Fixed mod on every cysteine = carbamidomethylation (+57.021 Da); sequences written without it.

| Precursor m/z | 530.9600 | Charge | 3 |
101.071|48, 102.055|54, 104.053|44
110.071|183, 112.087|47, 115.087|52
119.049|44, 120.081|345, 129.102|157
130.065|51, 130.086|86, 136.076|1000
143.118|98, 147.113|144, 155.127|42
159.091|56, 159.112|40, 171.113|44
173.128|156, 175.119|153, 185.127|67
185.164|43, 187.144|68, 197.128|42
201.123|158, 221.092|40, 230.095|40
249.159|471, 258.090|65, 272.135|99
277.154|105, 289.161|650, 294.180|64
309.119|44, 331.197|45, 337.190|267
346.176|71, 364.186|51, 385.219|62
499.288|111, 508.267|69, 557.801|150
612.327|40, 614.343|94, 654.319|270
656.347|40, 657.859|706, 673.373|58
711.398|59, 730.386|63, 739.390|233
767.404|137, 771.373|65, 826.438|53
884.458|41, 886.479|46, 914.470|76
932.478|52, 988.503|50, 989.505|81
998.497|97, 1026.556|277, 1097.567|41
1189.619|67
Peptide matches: {"LYSLVNLDLRDNR": 0.90}
Modified residues: none; Calculated monoisotopic mass: 1589.8526 Da; Precursor mass error: +3.5 ppm; Neutral mass: 1589.858 Da
Matched peaks:
Y immonium 136.08
y(11)^2 657.86
y(2) 289.16
a(2) 249.16
y(5)^2 337.19
y(12)^2 739.39
int(SL) 201.12
int(SL-CO) 173.13
y(1) 175.12
y(9)^2 557.80
b(2) 277.15
y(2)-NH3 272.14
y(8)-NH3 998.50
y(10)^2 614.34
b(3)-H2O 346.18
y(8)^2 508.27
y(6)-NH3 771.37
y(12)-H2O^2 730.39
int(DLR) 385.22
y(5) 673.37
b(3) 364.19
R-NH3 immonium 112.09
y(7)-NH3 884.46
y(9)-NH3 1097.57
y(5)-NH3 656.35

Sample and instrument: Sample: Homo sapiens. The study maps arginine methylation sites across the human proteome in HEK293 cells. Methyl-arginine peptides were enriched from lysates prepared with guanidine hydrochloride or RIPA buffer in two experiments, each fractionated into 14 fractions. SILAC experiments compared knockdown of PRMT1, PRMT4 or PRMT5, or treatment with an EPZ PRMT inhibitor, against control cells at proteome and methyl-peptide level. The sample: strain: HEK293; material: cells; extract: total proteome; method: SILAC labelling; fraction: 01. Protein cleavage by trypsin. Fragmentation type: HCD.